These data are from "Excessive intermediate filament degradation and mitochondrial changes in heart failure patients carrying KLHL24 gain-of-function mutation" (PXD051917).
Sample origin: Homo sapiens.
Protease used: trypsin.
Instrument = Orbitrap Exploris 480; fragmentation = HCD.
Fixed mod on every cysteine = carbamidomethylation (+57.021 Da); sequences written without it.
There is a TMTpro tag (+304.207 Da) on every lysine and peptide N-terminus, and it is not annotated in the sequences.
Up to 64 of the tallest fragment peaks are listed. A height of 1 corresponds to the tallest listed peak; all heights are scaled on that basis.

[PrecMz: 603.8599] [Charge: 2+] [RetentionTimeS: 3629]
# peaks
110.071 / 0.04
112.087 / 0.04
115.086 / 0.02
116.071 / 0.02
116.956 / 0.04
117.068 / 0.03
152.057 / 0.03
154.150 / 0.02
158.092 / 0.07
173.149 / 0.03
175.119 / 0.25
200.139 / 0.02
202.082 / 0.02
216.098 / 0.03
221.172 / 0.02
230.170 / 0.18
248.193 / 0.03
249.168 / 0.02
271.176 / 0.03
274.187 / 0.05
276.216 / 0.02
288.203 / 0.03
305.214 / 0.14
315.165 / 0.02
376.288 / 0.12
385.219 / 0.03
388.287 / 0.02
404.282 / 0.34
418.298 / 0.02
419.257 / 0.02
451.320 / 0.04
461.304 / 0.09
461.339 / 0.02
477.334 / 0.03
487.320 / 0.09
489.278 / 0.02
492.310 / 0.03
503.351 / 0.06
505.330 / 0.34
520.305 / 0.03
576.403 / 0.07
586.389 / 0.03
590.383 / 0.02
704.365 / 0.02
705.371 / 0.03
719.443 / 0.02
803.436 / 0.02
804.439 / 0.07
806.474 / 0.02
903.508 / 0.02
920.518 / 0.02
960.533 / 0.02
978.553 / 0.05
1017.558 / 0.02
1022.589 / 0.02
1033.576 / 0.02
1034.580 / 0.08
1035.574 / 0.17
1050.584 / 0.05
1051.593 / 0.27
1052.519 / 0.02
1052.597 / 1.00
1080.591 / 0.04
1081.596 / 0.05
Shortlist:
1) VVSQSNLR	near certain
Chemical formula: C45[13C]7H92N14[15N]2O16
Theoretical neutral mass: 1205.7053 Da
Precursor mass error: -0.0 ppm
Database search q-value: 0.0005
Neutral mass: 1205.705 Da
What each peak is: b1 = 404.282, y1 = 175.119, cleaved tag = 305.214, a1 = 376.288, y1-NH3 = 158.092, b2 = 503.351, immonium R-NH3 = 112.087, y3-NH3 = 385.219, y2 = 288.203, y2-NH3 = 271.176, b3 = 590.383, y7 = 803.436, y4 = 489.278, y6 = 704.365, int. VSQ = 315.165